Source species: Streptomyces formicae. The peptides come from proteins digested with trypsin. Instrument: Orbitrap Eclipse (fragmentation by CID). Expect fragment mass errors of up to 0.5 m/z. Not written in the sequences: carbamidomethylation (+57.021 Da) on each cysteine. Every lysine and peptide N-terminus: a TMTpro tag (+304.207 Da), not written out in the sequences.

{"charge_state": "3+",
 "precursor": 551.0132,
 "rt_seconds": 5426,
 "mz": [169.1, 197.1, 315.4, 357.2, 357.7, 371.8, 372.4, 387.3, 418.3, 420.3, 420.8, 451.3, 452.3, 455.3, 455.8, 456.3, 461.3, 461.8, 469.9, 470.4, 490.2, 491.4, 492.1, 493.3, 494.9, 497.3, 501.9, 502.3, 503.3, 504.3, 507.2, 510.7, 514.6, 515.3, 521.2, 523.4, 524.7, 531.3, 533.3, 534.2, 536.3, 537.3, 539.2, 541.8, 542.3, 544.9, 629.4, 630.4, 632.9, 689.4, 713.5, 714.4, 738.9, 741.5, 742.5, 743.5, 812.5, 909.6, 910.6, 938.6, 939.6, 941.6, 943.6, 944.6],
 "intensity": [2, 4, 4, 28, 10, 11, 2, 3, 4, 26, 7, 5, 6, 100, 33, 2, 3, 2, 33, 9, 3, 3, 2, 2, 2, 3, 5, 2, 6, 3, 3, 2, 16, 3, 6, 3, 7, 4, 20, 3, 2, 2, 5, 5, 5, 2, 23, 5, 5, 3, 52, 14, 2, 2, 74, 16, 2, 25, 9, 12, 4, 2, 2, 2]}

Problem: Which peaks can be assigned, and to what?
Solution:
m/z 357.7: y7^2+
m/z 371.8: b5^2+
m/z 418.3: b1
m/z 420.3: b6^2+
m/z 455.3: y9^2+
m/z 469.9: b7^2+
m/z 629.4: b4
m/z 630.4: b4 M+1
m/z 713.5: y7
m/z 714.4: y7 M+1
m/z 742.5: b5
m/z 743.5: b5 M+1
m/z 812.5: y8
m/z 909.6: y9
m/z 910.6: y9 M+1
m/z 938.6: b7
m/z 939.6: b7 M+1

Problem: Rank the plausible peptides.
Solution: LPGGLPVPIGASLR
Probability: 0.99
Alternatives: none in contention